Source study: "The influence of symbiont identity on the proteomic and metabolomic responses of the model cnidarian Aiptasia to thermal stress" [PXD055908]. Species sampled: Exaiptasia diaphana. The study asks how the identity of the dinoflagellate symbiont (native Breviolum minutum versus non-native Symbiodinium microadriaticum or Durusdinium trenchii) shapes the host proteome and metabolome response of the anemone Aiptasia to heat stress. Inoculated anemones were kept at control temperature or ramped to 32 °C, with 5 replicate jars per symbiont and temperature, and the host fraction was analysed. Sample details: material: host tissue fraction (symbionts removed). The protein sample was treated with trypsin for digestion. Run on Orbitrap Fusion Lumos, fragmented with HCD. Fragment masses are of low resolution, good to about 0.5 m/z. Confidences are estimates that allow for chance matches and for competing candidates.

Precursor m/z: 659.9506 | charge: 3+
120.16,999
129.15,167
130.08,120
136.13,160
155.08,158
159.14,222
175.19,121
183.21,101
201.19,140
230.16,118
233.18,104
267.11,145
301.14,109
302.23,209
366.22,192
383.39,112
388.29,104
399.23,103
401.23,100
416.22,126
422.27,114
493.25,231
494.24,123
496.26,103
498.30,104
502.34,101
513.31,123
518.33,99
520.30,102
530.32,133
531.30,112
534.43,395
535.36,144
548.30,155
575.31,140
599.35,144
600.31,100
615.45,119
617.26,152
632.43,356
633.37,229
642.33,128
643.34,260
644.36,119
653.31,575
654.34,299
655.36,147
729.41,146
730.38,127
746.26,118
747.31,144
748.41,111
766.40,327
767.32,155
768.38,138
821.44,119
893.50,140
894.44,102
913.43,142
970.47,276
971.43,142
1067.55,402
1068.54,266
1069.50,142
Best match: (+57.02)-GDWNSFFPGFLC(+57.02)AC(+57.02)SR
Match probability: 0.65
Alternatives: GD(+57.02)WNSFFPGFLC(+57.02)AC(+57.02)SR 0.05
The fragments leave the site open.
Ion assignments (first sequence):
  120.16 imm F
  159.14 imm W
  175.19 y1+
  230.16 b2+
  388.29 a3+
  416.22 b3+
  422.27 y3+
  493.25 y4+
  530.32 b4+
  534.43 y9++
  617.26 b5+
  653.31 y5+
  654.34 y5+ 13C
  747.31 b6-NH3+
  766.40 y6+
  767.32 y6+ 13C
  893.50 b15-H2O++ or b7-H2O+
  913.43 y7+
  970.47 y8+
  971.43 y8+ 13C
  1067.55 y9+
  1068.54 y9+ 13C